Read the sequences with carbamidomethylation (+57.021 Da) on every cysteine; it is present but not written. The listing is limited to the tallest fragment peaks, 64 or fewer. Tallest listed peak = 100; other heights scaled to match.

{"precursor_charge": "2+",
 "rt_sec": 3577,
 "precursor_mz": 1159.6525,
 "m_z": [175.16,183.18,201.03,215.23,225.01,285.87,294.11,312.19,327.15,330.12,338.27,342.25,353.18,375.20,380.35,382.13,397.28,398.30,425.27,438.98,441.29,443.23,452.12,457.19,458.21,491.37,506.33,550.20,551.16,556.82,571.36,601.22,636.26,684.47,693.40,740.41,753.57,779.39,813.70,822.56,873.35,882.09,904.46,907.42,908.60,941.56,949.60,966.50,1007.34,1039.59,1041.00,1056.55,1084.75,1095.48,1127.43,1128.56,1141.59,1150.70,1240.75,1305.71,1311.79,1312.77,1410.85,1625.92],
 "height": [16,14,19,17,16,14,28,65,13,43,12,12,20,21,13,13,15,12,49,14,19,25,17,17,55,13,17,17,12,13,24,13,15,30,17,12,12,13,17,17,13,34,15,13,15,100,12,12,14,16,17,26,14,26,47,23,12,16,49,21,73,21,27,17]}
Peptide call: EVTLIHSQVALADKELLPSVR
Estimated confidence: 0.99
Mods: none
Chemical formula: C103H176N28O32
Precursor mass error: -4.4 ppm
Share of listed intensity explained: 55%
Protein: Ferroptosis suppressor protein 1 (AIFM2, Q9BRQ8)
Residues: 169-189
Protein's organism: Homo sapiens
Ion assignments: y1 at 175.16, a2 at 201.03, b3-H2O at 312.19, b3 at 330.12, b4-H2O at 425.27, y4-NH3 at 441.29, b4 at 443.23, y4 at 458.21, y5 at 571.36, y6 at 684.47, b6 at 693.40, b14(2+) at 753.57, y15(2+) at 813.70, y16(2+) at 882.09, b8 at 908.60, y8 at 941.56, y9-NH3 at 1039.59, y9 at 1056.55, prec-H2O(2+) at 1150.70, y11 at 1240.75, y12 at 1311.79, y12 iso1 at 1312.77, y13 at 1410.85, y15 at 1625.92

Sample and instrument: The sample under study is from Homo sapiens. Sample details: run type: fraction series; strain: HCCLM3; material: cultured cells; health: hepatocellular carcinoma; medium: DMEM with 10% fetal bovine serum; extract: whole-cell lysate tryptic peptides, high-pH reversed-phase fractionated; fraction: 6. The protease used was trypsin. Instrument: Q Exactive HF (fragmentation by HCD). Low-resolution MS/MS; allow 0.5 m/z on fragment masses.